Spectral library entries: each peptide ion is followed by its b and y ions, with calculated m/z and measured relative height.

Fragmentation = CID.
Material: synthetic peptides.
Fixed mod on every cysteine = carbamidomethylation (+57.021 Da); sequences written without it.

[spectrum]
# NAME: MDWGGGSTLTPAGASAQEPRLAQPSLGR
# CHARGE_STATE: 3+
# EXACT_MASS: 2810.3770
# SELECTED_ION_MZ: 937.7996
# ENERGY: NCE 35
|MZ|RA|annotation|
|-----|-----|-----|
|1283.162|20|y26++|
|1190.571|220|b24++|
|1161.612|180|y24++|
|1133.101|130|y23++|
|1104.590|120|y22++|
|1094.643|20|y10+|
|1061.074|240|y21++|
|1010.550|270|y20++|
|1006.430|90|b10+|
|954.008|579|y19++|
|905.382|120|b9+|
|903.484|999|y18++|
|854.958|10|y17++|
|819.440|70|y16++|
|792.298|30|b8+|
|790.929|30|y15++|
|755.410|60|y14++|
|711.894|30|y13++|
|691.250|30|b7+|
|612.346|10|y11++|
|604.218|20|b6+|
|547.825|30|y10++|
|529.309|10|y5+|
|490.175|20|b4+|
|433.154|20|b3+|

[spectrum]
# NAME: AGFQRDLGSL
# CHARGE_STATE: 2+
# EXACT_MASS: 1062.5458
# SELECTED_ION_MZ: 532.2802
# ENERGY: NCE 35
|MZ|RA|annotation|
|-----|-----|-----|
|935.495|20|y8+|
|932.458|230|b9+|
|845.426|470|b8+|
|788.426|999|y7+|
|675.321|160|b6+|
|660.367|260|y6+|
|560.294|120|b5+|
|504.266|120|y5+|
|496.762|90|y9++|
|468.251|340|y8++|
|466.733|759|b9++|
|423.217|50|b8++|
|404.193|90|b4+|
|394.706|50|b7++|
|389.239|80|y4+|
|276.155|290|y3+|
|219.134|250|y2+|

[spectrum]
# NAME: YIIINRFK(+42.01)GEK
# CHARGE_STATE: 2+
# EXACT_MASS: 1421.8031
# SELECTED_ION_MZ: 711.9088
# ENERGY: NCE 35
|MZ|RA|annotation|
|-----|-----|-----|
|1276.705|460|b10+|
|1259.747|20|y10+|
|1147.662|230|b9+|
|1146.663|539|y9+|
|1090.641|549|b8+|
|1033.579|559|y8+|
|920.535|709|b7+|
|806.452|120|y6+|
|773.467|160|b6+|
|650.351|140|y5+|
|630.377|150|y10++|
|617.366|10|b5+|
|574.335|999|b9++|
|545.824|10|b8++|
|517.293|180|y8++|
|503.323|170|b4+|
|460.771|30|b7++|
|390.239|160|b3+|
|333.177|240|y3+|
|277.155|340|b2+|
|276.155|30|y2+|

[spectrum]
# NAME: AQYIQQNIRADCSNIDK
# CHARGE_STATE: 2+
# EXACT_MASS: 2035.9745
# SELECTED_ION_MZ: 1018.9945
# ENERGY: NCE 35
|MZ|RA|annotation|
|-----|-----|-----|
|1890.876|80|b16+|
|1775.849|110|b15+|
|1674.823|30|y14+|
|1662.765|70|b14+|
|1561.739|100|y13+|
|1548.722|90|b13+|
|1461.690|90|b12+|
|1433.680|150|y12+|
|1305.622|140|y11+|
|1301.660|999|b11+|
|1191.579|70|y10+|
|1186.633|100|b10+|
|1115.596|220|b9+|
|1078.495|210|y9+|
|983.476|70|y16++|
|959.495|120|b8+|
|945.942|300|b16++|
|922.393|100|y8+|
|919.447|310|y15++|
|888.428|50|b15++|
|851.356|140|y7+|
|846.410|70|b7+|
|837.915|150|y14++|
|831.886|110|b14++|
|781.373|80|y13++|
|774.865|20|b13++|
|736.329|589|y6+|
|732.367|50|b6+|
|731.349|50|b12++|
|717.344|20|y12++|
|653.314|20|y11++|
|651.333|10|b11++|
|604.309|10|b5+|
|576.299|80|y5+|
|558.301|60|b9++|
|489.267|60|y4+|
|476.250|80|b4+|
|461.700|20|y8++|
|375.224|40|y3+|
|363.166|130|b3+|

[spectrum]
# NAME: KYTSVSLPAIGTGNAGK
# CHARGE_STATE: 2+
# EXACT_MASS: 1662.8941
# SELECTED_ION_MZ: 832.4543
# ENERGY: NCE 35
|MZ|RA|annotation|
|-----|-----|-----|
|1535.806|70|y16+|
|1517.796|20|b16+|
|1460.774|30|b15+|
|1389.737|10|b14+|
|1372.743|140|y15+|
|1271.695|100|y14+|
|1218.673|30|b12+|
|1184.663|70|y13+|
|1117.625|10|b11+|
|1085.595|470|y12+|
|1060.604|150|b10+|
|998.563|150|y11+|
|947.520|50|b9+|
|885.479|999|y10+|
|788.426|40|y9+|
|779.430|430|b7+|
|768.407|50|y16++|
|759.402|20|b16++|
|730.891|20|b15++|
|717.389|90|y8+|
|666.346|50|b6+|
|609.840|10|b12++|
|604.305|200|y7+|
|579.314|110|b5+|
|547.283|20|y6+|
|543.301|20|y12++|
|480.245|10|b4+|
|446.236|20|y5+|
|443.243|10|y10++|
|393.213|20|b3+|
|292.166|30|b2+|
|275.171|20|y3+|